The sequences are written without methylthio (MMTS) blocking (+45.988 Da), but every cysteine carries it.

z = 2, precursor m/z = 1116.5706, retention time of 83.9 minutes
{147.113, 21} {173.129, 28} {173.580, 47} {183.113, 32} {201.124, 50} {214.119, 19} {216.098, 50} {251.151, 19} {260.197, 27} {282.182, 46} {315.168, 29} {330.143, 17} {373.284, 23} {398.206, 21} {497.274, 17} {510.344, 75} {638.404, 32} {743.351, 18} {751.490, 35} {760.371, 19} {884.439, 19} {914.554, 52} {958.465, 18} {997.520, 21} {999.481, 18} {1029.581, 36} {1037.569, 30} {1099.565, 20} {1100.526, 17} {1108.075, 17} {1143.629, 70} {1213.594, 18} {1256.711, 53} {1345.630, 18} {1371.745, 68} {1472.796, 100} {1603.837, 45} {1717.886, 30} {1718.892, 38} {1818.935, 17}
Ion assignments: 147.113 = y1, 260.197 = y2, 373.284 = y3, 510.344 = y4, 638.404 = y5, 751.490 = y6, 914.554 = y7, 1029.581 = y8, 1143.629 = y9, 1256.711 = y10, 1371.745 = y11, 1472.796 = y12, 1603.837 = y13, 1717.886 = y14, 1818.935 = y15, 201.124 = b2, 760.371 = b7, 958.465 = y16-NH3^2+, 183.113 = b2-H2O, 282.182 = b3-H2O, 497.274 = b5-H2O, 743.351 = b7-NH3, 173.129 = a2, 1108.075 = prec-NH3^2+, 214.119 = internal VN, 216.098 = internal NT, 251.151 = internal HI, 315.168 = internal TVN, 330.143 = internal NTN, 1718.892 = y14 M+1
Sequence: VTVNTNMTDLNDYLQHILK
Assignment confidence: high, 99%
Modified residues: none; Chemical formula: C97H158N26O32S; Share of listed intensity explained: 83%; Bonds covered: 16 of 18; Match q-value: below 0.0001; From protein: Coatomer subunit beta (Copb1, Q9JIF7); Protein's organism: Mus musculus; Precursor neutral mass: 2231.127 Da; Residues whose order the peaks leave open: V1-T2, V3-N4

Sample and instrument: The specimen is from Mus musculus. Sample conditions: material: lacrimal gland; strain: NOR/LtJ (NOD-derived); health: Sjögren's disease model (dry eye); time: 38 weeks of age; extract: urea lysate, S-Trap tryptic digest. Cleavage enzyme: trypsin. Run on Orbitrap Fusion ETD, fragmented with HCD.